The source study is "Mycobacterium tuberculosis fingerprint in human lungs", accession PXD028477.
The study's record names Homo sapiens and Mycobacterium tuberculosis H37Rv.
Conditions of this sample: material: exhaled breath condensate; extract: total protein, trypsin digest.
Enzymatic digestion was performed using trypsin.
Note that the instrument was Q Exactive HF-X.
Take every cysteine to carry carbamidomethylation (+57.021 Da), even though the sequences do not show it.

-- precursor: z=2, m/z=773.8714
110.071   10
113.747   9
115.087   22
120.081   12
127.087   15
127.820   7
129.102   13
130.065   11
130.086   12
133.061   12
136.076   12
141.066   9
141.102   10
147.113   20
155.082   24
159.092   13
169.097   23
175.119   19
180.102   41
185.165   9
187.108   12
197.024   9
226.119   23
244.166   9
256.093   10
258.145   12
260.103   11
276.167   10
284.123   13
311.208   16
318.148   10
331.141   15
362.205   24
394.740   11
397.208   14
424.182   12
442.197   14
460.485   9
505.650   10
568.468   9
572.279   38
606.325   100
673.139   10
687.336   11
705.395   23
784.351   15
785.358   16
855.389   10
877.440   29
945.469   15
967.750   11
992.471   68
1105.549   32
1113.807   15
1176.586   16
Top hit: DTGPALDGDVPFSQK [0.99]
Mass error: -1.8 ppm | Bonds covered: 8 of 14 | Neutral mass: 1545.728 Da | Residues the ladder does not order: D1-P4, G8-D9, P11-F12, S13-Q14
Peak annotations: y1 147.113, y3 362.205, y5 606.325, y6 705.395, y8 877.440, y9 992.471, y10 1105.549, y11 1176.586, b5 442.197, y1-H2O 129.102, y1-NH3 130.086, y2-NH3 258.145, b3-H2O 256.093, b5-H2O 424.182, GPA internal 226.119, PALD internal 397.208, imm. F 120.081